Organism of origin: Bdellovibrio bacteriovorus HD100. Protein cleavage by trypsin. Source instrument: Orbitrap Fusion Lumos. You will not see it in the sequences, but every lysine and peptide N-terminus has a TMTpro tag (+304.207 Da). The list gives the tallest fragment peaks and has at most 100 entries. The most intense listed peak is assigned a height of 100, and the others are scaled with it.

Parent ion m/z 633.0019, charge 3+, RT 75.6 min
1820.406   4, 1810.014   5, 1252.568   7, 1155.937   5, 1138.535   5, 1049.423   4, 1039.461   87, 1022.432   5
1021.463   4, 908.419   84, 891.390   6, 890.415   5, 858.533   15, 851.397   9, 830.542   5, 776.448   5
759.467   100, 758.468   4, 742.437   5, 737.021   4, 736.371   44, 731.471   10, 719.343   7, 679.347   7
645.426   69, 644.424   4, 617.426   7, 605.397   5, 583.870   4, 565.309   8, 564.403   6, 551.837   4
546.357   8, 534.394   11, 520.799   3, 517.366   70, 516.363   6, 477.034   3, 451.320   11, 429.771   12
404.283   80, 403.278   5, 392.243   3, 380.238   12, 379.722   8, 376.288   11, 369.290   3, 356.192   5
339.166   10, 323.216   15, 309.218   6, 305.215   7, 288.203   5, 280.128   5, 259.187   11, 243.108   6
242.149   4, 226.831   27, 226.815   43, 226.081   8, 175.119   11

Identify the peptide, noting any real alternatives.
VLQNVMGDGNNYLR [almost certain, 99%]

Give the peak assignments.
y1 at 175.12 | y2 at 288.20 | y4 at 565.31 | y5 at 679.35 | y6 at 736.37 | y7 at 851.40 | y8 at 908.42 | y9 at 1039.46 | y10 at 1138.54 | y11 at 1252.57 | b1 at 404.28 | b2 at 517.37 | b3 at 645.43 | b4 at 759.47 | b5 at 858.53 | y6-NH3 at 719.34 | y8-H2O at 890.42 | y8-NH3 at 891.39 | y9-NH3 at 1022.43 | b4-NH3 at 742.44 | a1 at 376.29 | a3 at 617.43 | a4 at 731.47 | a5 at 830.54 | LQ internal at 242.15 | QN internal at 243.11 | LQN internal at 356.19 | whole tag at 305.22

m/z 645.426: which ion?
The ion at m/z 645.426 is b3, corresponding to the first 3 residues (VLQ), charge 1+.

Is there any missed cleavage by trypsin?
None present.

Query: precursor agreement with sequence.
Compared with the calculated m/z (633.0022), the error amounts to -0.5 ppm.